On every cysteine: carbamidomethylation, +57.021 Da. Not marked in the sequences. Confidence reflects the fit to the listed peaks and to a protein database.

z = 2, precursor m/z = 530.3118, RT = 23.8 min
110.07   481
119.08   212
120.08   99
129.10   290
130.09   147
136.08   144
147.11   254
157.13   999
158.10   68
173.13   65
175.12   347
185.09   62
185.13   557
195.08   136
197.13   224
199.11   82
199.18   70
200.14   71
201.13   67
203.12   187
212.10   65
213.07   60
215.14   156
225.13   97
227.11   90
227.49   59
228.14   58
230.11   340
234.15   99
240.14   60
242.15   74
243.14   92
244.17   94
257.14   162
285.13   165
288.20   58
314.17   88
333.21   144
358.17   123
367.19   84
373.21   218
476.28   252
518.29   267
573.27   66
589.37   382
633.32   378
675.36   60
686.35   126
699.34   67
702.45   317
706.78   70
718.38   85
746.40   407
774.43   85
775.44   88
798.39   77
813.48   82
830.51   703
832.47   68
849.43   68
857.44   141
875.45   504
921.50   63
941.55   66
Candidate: TQQIISTIR (very high, 99%)
Modifications: none | Molecular formula: C45H82N14O15 | Precursor error: +0.6 ppm | Bonds covered: 6 of 8 | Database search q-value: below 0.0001 | From protein: Squalene synthase (FDFT1, Q32KR6) | Location: 359-367 | Neutral mass: 1058.609 Da
Annotated peaks:
y_7 830.51
y_5 589.37
y_1 175.12
b_2 230.11
y_6 702.45
y_4 476.28
b_3 358.17
y_7-NH3 813.48
b_2-H2O 212.10
y_2 288.20

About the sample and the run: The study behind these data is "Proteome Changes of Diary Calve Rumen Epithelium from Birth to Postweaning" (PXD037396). The material is from Bos taurus. Experimental condition: strain: Holstein; material: rumen epithelium. The sample was digested using trypsin. Recorded with HCD fragmentation (instrument: Q Exactive HF).